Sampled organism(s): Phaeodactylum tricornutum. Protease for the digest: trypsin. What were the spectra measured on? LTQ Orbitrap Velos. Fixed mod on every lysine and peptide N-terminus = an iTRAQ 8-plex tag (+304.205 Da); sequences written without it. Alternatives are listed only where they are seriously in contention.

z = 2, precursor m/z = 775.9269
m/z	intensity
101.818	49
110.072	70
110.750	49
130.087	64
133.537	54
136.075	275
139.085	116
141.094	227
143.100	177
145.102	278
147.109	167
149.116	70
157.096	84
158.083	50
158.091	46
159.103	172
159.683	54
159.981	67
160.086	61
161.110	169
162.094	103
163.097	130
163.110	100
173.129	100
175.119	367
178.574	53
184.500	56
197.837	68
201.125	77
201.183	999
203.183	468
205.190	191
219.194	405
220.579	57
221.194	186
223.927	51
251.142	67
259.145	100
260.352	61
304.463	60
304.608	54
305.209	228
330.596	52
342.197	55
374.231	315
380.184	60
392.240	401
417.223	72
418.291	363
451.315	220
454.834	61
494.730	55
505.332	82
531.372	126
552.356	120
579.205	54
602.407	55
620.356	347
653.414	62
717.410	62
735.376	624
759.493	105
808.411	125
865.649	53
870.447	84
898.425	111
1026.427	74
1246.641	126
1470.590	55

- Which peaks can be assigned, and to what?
  735.376 b4, 392.240 b1, 620.356 b3, 136.075 Imm-Y, 305.209 intact tag, 451.315 y1, 552.356 y2, 898.425 b5, 870.447 a5, 505.332 b2, 653.414 y3

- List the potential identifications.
  SLDDYTTK
Probability correct: 99%

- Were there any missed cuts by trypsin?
  It has none.